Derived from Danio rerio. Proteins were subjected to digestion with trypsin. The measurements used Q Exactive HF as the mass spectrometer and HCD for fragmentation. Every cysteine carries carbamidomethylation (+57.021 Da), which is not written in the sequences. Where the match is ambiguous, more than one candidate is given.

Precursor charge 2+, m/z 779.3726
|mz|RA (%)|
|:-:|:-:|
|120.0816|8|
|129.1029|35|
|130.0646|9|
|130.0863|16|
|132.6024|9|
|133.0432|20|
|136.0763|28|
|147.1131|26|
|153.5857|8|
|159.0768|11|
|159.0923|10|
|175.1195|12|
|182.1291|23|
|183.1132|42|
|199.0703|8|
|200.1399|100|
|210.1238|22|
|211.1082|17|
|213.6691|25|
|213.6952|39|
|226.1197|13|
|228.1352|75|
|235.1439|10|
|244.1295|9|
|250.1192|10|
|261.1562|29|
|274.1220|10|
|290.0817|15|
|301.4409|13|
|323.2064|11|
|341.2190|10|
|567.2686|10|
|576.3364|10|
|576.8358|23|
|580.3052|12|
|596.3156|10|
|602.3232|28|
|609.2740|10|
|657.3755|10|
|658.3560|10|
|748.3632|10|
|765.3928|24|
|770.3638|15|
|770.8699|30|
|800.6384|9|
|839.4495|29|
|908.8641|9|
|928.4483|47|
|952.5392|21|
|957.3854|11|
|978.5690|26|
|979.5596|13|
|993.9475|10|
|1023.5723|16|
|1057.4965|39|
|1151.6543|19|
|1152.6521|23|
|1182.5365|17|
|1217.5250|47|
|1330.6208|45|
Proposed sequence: QVICEYYNNLNK, 99%
Chemical formula: C68H104N18O22S
Monoisotopic mass: 1556.7293 Da
Cleavages seen: 8 of 11
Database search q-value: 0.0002
From protein: Transmembrane protein 176l.2 isoform X1 (tmem176l.2, A0AC58HET0)
Precursor neutral mass: 1556.731 Da
Fragment assignments: 147.1131 = y1 +K | 261.1562 = y2 +N | 602.3232 = y5 +NNL | 765.3928 = y6 +Y | 928.4483 = y7 +Y | 1057.4965 = y8 +E | 1217.5250 = y9 +C | 609.2740 = y9^2+ | 1330.6208 = y10 +I | 228.1352 = b2 +QV | 341.2190 = b3 +I | 129.1029 = y1-18 | 130.0863 = y1-17 | 244.1295 = y2-17 | 748.3632 = y6-17 | 210.1238 = b2-18 | 211.1082 = b2-17 | 323.2064 = b3-18 | 200.1399 = a2 | 770.3638 = p-18^2+ | 770.8699 = p-17^2+ | 274.1220 = int IC | 290.0817 = int CE | 133.0432 = immonium C(cam) | 136.0763 = immonium Y